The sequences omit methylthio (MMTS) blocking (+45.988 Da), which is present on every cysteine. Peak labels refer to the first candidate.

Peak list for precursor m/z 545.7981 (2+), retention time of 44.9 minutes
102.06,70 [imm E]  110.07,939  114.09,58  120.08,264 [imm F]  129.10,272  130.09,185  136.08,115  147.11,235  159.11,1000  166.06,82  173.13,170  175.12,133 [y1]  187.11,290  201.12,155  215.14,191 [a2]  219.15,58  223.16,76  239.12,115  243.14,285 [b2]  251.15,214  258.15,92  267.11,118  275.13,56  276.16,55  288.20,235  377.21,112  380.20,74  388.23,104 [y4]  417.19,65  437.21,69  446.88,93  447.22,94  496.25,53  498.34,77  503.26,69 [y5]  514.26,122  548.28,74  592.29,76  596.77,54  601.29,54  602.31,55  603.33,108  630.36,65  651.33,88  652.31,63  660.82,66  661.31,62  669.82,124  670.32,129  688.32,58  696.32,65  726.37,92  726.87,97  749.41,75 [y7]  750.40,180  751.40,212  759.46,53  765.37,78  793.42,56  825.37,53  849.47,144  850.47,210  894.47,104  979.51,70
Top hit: LEVFVDGGVR (prob. 90%)
Calculated mass: 1089.5819 Da | Intensity explained: 13% | Bond coverage: 5 of 9 | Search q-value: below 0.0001 | Observed mass: 1089.582 Da

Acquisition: Sample from Saccharomyces cerevisiae. The sample: material: mitochondria; method: Orbitrap Exploris 480, DDA positive mode. Digestion of the proteins employed trypsin.